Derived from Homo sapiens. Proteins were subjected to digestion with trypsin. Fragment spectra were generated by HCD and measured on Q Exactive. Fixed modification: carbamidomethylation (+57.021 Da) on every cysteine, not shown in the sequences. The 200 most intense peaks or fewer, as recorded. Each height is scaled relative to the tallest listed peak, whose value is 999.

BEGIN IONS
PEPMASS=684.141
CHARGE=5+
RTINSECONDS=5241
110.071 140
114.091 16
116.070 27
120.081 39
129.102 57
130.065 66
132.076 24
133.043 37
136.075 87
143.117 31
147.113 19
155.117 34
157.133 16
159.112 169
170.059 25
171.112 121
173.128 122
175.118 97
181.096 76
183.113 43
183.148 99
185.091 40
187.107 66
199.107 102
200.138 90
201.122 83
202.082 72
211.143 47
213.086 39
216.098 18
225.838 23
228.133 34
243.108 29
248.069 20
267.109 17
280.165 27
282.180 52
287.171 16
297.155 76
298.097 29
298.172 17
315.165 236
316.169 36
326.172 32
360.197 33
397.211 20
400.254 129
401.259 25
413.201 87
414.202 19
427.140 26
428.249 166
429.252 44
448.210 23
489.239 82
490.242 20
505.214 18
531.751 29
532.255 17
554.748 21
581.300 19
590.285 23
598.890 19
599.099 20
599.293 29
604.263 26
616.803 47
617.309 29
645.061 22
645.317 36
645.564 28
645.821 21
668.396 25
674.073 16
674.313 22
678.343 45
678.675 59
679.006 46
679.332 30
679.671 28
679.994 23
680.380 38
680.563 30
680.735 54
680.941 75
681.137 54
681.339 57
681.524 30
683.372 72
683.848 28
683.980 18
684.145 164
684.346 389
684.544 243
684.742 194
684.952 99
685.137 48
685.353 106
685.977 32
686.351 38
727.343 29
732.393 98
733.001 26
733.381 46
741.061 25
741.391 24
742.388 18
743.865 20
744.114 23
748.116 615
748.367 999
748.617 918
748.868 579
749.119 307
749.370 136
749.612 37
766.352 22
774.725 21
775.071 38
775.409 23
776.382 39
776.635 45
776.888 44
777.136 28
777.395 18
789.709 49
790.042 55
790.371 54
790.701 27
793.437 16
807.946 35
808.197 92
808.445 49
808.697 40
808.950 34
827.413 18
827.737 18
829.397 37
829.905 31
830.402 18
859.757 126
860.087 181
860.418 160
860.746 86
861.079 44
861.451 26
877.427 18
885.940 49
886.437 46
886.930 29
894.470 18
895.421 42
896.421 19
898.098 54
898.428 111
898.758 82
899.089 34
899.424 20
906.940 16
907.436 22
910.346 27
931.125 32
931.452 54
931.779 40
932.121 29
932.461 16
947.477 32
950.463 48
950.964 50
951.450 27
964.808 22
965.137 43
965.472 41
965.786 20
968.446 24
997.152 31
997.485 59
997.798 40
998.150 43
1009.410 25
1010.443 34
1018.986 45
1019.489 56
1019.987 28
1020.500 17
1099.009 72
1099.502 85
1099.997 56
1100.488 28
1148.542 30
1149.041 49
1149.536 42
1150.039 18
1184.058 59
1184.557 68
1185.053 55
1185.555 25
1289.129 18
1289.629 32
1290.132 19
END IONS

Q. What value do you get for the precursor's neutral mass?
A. M = (m/z − 1.00728) × 5 = 3415.669 Da.

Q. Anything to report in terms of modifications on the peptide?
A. None to report.

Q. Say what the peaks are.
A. 175.118 = y1 | 360.197 = y3 | 489.239 = y4 | 604.263 = y5 | 895.421 = y7 | 448.210 = y7++ | 1010.443 = y8 | 829.397 = y13++ | 885.940 = y14++ | 950.463 = y15++ | 1018.986 = y16++ | 1099.009 = y17++ | 733.001 = y17+++ | 1148.542 = y18++ | 1184.058 = y19++ | 789.709 = y19+++ | 827.413 = y20+++ | 1289.129 = y21++ | 859.757 = y21+++ | 898.098 = y22+++ | 931.125 = y23+++ | 964.808 = y24+++ | 997.152 = y25+++ | 201.122 = b2 | 315.165 = b3 | 428.249 = b4 | 877.427 = y7-H2O | 183.113 = b2-H2O | 297.155 = b3-H2O | 173.128 = a2 | 287.171 = a3 | 400.254 = a4 | 680.735 = prec-NH3^5 | 684.145 = prec^5 | 280.165 = internal-PTV-H2O | 282.180 = internal-PIA | 298.172 = internal-PTV | 326.172 = internal-DPI | 413.201 = internal-PTVD | 427.140 = internal-CHE | 110.071 = imm H | 133.043 = imm C(cam) | 136.075 = imm Y | 316.169 = b3 isotope | 401.259 = a4 isotope | 414.202 = internal-PTVD isotope | 429.252 = b4 isotope | 490.242 = y4 isotope | 680.941 = prec-NH3^5 isotope | 681.137 = prec-NH3^5 2nd isotope | 681.339 = prec-NH3^5 3rd isotope | 684.346 = prec^5 isotope | 684.544 = prec^5 2nd isotope | 684.742 = prec^5 3rd isotope | 790.042 = y19+++ isotope | 790.371 = y19+++ 2nd isotope | 790.701 = y19+++ 3rd isotope | 829.905 = y13++ isotope | 830.402 = y13++ 2nd isotope | 860.087 = y21+++ isotope | 860.418 = y21+++ 2nd isotope | 860.746 = y21+++ 3rd isotope | 886.437 = y14++ isotope | 896.421 = y7 isotope | 898.428 = y22+++ isotope | 898.758 = y22+++ 2nd isotope | 899.089 = y22+++ 3rd isotope | 931.452 = y23+++ isotope | 931.779 = y23+++ 2nd isotope | 932.121 = y23+++ 3rd isotope | 950.964 = y15++ isotope | 965.137 = y24+++ isotope | 965.472 = y24+++ 2nd isotope | 997.485 = y25+++ isotope | 1019.489 = y16++ isotope | 1019.987 = y16++ 2nd isotope | 1099.502 = y17++ isotope | 1099.997 = y17++ 2nd isotope | 1149.041 = y18++ isotope | 1149.536 = y18++ 2nd isotope | 1150.039 = y18++ 3rd isotope | 1184.557 = y19++ isotope | 1185.053 = y19++ 2nd isotope | 1185.555 = y19++ 3rd isotope | 1289.629 = y21++ isotope | 1290.132 = y21++ 2nd isotope

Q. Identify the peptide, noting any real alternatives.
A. LSNLPTVDPIAVCHELYNTIRDYKDEQGR (confidence 99%)

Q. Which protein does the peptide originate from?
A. Protein polybromo-1 (PBRM1, Q86U86), residues 38 to 66.

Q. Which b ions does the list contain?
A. b2, b3 and b4.

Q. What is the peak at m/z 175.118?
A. The signal at m/z 175.118 is annotated y1: the last residue (R), charge 1+.